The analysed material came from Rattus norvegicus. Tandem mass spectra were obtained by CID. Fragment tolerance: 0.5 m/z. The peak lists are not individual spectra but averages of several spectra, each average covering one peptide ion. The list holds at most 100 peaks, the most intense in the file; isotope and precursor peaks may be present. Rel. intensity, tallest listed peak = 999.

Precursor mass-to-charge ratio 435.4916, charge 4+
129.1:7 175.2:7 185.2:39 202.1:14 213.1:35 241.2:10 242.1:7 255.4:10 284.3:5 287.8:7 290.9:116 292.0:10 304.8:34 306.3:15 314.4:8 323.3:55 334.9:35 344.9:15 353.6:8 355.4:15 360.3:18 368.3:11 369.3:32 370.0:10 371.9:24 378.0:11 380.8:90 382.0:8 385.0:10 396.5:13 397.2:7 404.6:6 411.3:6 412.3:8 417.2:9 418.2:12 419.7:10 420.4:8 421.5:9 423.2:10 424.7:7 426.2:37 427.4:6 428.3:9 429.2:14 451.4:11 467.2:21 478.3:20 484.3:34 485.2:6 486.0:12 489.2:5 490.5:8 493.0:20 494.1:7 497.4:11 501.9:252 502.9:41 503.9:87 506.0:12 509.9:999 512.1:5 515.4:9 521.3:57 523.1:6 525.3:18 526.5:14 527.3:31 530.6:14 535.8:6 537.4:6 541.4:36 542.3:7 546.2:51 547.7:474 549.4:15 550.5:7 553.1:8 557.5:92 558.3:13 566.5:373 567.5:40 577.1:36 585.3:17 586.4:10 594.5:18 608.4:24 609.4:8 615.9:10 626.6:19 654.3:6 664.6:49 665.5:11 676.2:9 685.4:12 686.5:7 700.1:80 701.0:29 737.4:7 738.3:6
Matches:
1) VLKAPVEELDREGQR (99%)
Modifications: none; Elemental formula: C74H127N23O25; Monoisotopic mass: 1737.9373 Da; Explained intensity: 64%; Protein match: Kalirin (Kalrn, P97924)
Assigned peaks: 509.9 (y13(3+)) | 547.7 (b10(2+) or y14(3+)) | 566.5 (y9(2+)) | 501.9 (y8(2+)) | 557.5 (y9-H2O(2+)) | 380.8 (y6(2+)) | 700.1 (y12(2+)) | 664.6 (y11(2+)) | 185.2 (a2) | 213.1 (b2) | 304.8 (b6(2+)) | 369.3 (b7(2+)) | 608.4 (b6) | 609.4 (b6+i)